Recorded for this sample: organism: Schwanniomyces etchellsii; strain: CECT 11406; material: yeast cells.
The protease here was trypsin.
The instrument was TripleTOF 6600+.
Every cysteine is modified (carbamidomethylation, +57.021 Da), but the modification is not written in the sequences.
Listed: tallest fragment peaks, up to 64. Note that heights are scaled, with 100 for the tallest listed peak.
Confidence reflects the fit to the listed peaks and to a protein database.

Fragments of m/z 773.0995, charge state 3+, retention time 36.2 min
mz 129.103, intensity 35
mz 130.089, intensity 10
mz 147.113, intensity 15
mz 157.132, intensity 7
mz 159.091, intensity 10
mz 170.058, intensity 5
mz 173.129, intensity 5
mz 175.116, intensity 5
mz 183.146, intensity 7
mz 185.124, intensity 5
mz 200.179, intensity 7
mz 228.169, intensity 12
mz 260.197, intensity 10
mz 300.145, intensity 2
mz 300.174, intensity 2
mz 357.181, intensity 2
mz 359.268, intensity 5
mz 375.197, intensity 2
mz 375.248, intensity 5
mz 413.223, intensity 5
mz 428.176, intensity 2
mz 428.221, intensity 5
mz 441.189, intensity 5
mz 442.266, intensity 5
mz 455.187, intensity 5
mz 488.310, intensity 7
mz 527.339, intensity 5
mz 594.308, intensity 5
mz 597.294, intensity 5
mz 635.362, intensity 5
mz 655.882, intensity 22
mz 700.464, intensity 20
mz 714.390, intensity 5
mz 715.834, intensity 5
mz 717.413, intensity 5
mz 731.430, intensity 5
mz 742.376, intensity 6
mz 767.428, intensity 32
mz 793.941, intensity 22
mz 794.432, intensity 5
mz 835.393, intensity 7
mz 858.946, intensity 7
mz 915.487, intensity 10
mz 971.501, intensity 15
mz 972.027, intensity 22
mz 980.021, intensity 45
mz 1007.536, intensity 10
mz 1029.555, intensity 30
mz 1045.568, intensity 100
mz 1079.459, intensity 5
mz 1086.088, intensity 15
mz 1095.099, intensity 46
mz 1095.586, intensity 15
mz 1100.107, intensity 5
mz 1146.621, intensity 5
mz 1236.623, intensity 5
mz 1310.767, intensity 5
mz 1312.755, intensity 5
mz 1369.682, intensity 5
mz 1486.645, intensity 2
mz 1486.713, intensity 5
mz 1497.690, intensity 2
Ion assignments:
ion	m/z
y1 +K	147.113
y2 +I	260.197
y3 +V	359.268
y6 +LLD	700.464
y11	1310.767
y11 2+	655.882
y13 2+ +FE	793.941
y15 2+ +NE	915.487
y16 2+ +L	972.027
y17 2+ +F	1045.568
y18 2+ +V	1095.099
b2 +KV	228.169
b8	1007.536
b16 2+	980.021
b17 2+ +V	1029.555
b18 2+ +I	1086.088
y1-H2O	129.103
b6-NH3	714.390
b16-NH3 2+	971.501
a2	200.179
p-NH3 3+	767.428
Possible peptides:
1. KVFLNEFEPLREDLLDVIK (prob. 99%)
PTMs: none
Calculated mass: 2316.2729 Da
Mass error: +1.6 ppm
Share of listed intensity explained: 69%
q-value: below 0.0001
Order not shown by the fragments: N5-E6, F7-E8, P9-D13, L14-D16